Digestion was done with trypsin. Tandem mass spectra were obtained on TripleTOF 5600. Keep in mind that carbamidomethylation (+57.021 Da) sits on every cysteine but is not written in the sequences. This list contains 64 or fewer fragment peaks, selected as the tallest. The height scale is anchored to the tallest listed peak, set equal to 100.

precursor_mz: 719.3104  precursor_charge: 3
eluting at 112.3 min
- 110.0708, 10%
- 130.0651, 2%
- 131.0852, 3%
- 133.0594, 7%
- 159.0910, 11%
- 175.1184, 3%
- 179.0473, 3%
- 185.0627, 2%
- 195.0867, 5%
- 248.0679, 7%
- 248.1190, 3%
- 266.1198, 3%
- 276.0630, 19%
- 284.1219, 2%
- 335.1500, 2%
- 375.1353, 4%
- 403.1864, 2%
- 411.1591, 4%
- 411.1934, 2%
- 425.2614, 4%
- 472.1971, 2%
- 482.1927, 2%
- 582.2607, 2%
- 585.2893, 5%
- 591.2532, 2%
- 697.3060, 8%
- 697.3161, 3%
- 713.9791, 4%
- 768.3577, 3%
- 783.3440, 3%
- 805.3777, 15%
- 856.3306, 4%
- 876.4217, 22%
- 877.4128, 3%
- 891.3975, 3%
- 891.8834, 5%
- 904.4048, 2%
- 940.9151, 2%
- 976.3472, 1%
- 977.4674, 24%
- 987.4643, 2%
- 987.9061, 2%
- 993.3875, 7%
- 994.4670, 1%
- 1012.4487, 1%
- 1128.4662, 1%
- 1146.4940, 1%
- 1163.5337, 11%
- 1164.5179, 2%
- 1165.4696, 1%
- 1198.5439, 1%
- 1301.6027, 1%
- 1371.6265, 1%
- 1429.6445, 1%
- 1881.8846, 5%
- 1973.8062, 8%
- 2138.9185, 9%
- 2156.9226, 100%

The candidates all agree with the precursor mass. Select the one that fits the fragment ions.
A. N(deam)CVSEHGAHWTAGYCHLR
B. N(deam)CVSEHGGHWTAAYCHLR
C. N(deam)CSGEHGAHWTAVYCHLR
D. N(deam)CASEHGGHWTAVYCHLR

A
Match counts for b and y ions: 14 for A, 8 for B, 4 for C and 4 for D.

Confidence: almost certain, 99%
Fragment annotation:
y(1): 175.1184
y(3): 425.2614
y(4): 585.2893
y(6): 805.3777
y(6)(2+): 403.1864
y(7): 876.4217
y(8): 977.4674
y(9): 1163.5337
y(11): 1371.6265
y(15)(2+): 891.3975
b(2): 276.0630
b(3): 375.1353
b(8): 856.3306
b(9): 993.3875
y(9)-NH3: 1146.4940
y(17)-NH3(2+): 1012.4487
b(9)-NH3: 976.3472
a(2): 248.0679
HG internal: 195.0867
SEHG internal: 411.1591
Imm-H: 110.0708
Imm-W: 159.0910